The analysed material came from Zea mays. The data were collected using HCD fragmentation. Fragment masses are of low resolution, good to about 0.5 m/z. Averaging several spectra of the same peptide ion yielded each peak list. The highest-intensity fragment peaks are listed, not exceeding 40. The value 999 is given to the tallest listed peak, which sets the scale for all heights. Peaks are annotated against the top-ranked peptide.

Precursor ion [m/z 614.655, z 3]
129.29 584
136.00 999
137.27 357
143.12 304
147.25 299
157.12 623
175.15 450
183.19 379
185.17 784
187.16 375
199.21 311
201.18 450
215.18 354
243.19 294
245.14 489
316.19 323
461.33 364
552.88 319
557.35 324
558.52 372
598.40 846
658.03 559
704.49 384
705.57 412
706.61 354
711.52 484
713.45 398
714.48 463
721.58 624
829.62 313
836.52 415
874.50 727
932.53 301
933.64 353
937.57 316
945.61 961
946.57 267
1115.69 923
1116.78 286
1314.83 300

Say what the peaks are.
175.15 is y1 | 461.33 is y4 | 598.40 is y5 | 711.52 is y6 | 874.50 is y7 | 945.61 is y8 | 1115.69 is y10 | 558.52 is y10++ | 1314.83 is y12 | 658.03 is y12++ | 829.62 is y15++ | 185.17 is b2 | 557.35 is b11-H2O++ | 157.12 is a2 or y1-H2O | 136.00 is Imm-Y | 946.57 is y8 M+1 | 1116.78 is y10 M+1

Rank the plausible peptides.
IAEDVAQGLAYIHQASR
Estimated confidence: 0.99

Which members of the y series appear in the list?
y1, y4, y5, y6, y7, y8, y10, y12 and y15.

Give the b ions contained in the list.
b2.

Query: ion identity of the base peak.
m/z 136.00 is Imm-Y: the immonium ion of tyrosine.

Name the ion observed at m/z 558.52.
m/z 558.52: y10++, the last 10 residues (GLAYIHQASR), charge 2+.